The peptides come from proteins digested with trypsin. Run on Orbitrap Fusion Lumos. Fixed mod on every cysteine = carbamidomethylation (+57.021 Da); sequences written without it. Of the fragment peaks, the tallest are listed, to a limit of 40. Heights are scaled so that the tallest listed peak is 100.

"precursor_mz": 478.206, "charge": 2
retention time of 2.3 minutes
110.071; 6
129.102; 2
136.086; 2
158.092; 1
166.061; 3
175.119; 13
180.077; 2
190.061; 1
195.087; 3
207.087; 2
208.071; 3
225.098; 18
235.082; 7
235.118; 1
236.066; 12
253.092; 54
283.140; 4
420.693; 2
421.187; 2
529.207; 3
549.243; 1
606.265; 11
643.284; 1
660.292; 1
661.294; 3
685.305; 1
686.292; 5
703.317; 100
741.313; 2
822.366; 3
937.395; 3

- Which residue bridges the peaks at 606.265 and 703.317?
  The gap comes to 97.052. The residue that fits is proline (P), residue mass 97.053.

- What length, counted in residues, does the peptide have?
  Its length is 8 residues.

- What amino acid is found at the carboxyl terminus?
  Arginine, R.

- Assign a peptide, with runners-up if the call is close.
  {"DHPGQMDR": "very strong"}

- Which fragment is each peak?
  110.071 = immonium H, 158.092 = y1-NH3, 175.119 = y1, 225.098 = a2, 235.082 = b2-H2O, 235.118 = int(HP), 253.092 = b2, 283.140 = int(PGQ), 420.693 = y7++, 421.187 = y3, 529.207 = int(PGQMD), 549.243 = y4, 606.265 = y5, 685.305 = y6-H2O, 686.292 = y6-NH3, 703.317 = y6, 822.366 = y7-H2O